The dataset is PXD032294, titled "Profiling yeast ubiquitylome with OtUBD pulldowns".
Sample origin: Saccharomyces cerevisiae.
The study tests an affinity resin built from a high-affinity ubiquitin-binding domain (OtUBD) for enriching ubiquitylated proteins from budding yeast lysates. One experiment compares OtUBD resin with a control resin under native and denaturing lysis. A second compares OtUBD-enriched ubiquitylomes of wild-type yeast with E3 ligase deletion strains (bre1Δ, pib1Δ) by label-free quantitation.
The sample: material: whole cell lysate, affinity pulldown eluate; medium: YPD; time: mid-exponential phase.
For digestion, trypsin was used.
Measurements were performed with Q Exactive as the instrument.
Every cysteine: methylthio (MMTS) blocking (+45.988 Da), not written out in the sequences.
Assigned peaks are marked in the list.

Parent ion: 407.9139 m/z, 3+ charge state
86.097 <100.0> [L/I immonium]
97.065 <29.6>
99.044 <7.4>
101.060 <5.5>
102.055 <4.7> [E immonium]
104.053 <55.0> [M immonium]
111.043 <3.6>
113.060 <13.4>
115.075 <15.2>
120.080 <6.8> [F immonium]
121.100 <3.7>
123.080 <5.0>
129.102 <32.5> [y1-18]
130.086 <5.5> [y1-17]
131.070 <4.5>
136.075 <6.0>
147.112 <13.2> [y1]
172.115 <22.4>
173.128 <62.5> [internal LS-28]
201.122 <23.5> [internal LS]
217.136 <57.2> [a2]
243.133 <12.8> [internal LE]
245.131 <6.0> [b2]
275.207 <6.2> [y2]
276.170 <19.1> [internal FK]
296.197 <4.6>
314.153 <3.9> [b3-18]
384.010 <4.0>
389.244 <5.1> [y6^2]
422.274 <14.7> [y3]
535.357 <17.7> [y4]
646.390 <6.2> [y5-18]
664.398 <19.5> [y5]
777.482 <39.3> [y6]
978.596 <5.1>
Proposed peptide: MLSILEIFKK, very strong
Mods: none; Share of listed intensity explained: 80%; Bonds covered: 7 of 9; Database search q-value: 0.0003; Measured neutral mass: 1220.720 Da; Residues the ladder does not order: M1-L2, S3-I4